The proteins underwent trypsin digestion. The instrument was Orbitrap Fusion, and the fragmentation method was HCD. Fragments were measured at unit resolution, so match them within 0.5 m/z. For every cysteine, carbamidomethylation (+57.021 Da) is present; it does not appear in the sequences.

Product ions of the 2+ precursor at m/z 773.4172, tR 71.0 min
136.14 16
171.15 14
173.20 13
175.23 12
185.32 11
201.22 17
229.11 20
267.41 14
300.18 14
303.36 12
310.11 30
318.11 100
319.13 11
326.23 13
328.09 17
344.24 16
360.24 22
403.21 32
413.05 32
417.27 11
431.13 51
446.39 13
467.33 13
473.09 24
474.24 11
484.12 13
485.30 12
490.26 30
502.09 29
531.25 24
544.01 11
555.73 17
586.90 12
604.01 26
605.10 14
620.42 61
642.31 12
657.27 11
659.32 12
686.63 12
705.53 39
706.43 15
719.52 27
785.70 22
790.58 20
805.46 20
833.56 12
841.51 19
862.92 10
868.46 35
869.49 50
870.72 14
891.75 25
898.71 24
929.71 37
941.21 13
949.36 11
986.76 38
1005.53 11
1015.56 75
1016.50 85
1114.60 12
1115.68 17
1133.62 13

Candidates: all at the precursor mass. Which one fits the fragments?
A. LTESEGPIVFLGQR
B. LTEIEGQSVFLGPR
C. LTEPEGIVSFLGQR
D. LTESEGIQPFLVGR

A, which is LTESEGPIVFLGQR.

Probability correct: 0.99
Interpreted peaks:
* 620.42 = y5
* 431.13 = b4
* 986.76 = y9
* 929.71 = y8
* 403.21 = a4
* 719.52 = y6
* 360.24 = y3
* 1115.68 = y10
* 344.24 = b3
* 326.23 = b3-H2O
* 303.36 = y2
* 175.23 = y1